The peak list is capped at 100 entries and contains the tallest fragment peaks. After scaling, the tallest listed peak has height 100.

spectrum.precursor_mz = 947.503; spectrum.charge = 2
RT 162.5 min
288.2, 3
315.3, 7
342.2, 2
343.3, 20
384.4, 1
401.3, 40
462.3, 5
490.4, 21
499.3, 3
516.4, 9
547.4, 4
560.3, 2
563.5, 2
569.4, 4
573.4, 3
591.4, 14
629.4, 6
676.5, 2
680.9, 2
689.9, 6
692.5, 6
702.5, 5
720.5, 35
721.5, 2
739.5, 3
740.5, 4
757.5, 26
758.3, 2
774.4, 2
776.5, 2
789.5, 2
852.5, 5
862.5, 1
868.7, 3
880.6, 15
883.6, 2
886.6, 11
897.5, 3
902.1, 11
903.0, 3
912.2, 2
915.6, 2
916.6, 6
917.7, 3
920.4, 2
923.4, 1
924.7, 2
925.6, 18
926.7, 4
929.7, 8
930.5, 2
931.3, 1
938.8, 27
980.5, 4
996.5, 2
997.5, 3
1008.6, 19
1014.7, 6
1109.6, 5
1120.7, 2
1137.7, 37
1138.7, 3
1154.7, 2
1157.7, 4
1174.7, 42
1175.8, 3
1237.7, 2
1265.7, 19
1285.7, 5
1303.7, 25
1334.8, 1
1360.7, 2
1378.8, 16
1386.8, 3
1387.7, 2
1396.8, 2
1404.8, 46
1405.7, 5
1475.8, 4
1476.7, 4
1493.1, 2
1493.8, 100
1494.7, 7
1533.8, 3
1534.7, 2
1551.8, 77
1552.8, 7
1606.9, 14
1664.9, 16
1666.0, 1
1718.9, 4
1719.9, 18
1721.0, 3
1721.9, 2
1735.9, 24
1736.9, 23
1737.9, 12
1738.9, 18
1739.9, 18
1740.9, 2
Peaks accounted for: 288.2 (y2 +LR); 401.3 (y3 +I); 516.4 (y4 +D); 629.4 (y5 +L); 757.5 (y6 +Q); 886.6 (y7 +E); 1014.7 (y8 +Q); 1174.7 (y9 +C[+57.0215]); 1303.7 (y10 +E); 1404.8 (y11 +T); 1551.8 (y12 +F); 343.3 (b1 +[+229.1629]-L); 490.4 (b2 +F); 591.4 (b3 +T); 720.5 (b4 +E); 880.6 (b5 +C[+57.0215]); 1008.6 (b6 +Q); 1137.7 (b7 +E); 1265.7 (b8 +Q); 1378.8 (b9 +L); 1493.8 (b10 +D); 1606.9 (b11 +I); 1719.9 (b12 +L); 499.3 (y4-NH3); 739.5 (y6-H2O); 740.5 (y6-NH3); 868.7 (y7-H2O); 997.5 (y8-NH3); 1157.7 (y9-NH3); 1285.7 (y10-H2O); 1386.8 (y11-H2O); 1533.8 (y12-H2O); 573.4 (b3-H2O); 702.5 (b4-H2O); 862.5 (b5-H2O); 1360.7 (b9-H2O); 1475.8 (b10-H2O); 1476.7 (b10-NH3); 315.3 (a1); 462.3 (a2); 563.5 (a3); 692.5 (a4); 852.5 (a5); 1109.6 (a7); 1237.7 (a8); 938.8 (precursor-H2O(2+)); 721.5 (b4 M+1); 758.3 (y6 M+1); 1138.7 (b7 M+1); 1175.8 (y9 M+1); 1405.7 (y11 M+1); 1494.7 (b10 M+1); 1552.8 (y12 M+1); 1721.0 (b12 M+1)
Peptide candidates:
1. [+229.1629]-LFTEC[+57.0215]QEQLDILR (firm)
PTMs: a TMT 6/10/11-plex tag on the N-terminus and carbamidomethylation on C5 | Formula: C80[13C]4H137N20[15N]O26S | Monoisotopic mass: 1892.9869 Da | Bonds covered: 12 of 12 | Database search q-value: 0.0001 | Protein: Protein HIRA (HIRA, P54198) | Organism: Homo sapiens | Precursor neutral mass: 1892.991 Da

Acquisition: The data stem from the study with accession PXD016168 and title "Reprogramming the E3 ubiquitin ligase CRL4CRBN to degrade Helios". This sample is of Homo sapiens origin. Sample details: run type: fraction series; strain: Jurkat; material: cells; health: T-cell acute lymphoblastic leukemia cell line; time: 4 hours; tmt channels: vehicle (DMSO) x3, ALV1 1 µM, ALV2 1 µM; fraction: 10. Digestion of the proteins employed trypsin. Fragmentation: CID; instrument: Orbitrap Fusion Lumos. The fragment scans are low resolution (about ±0.5 m/z).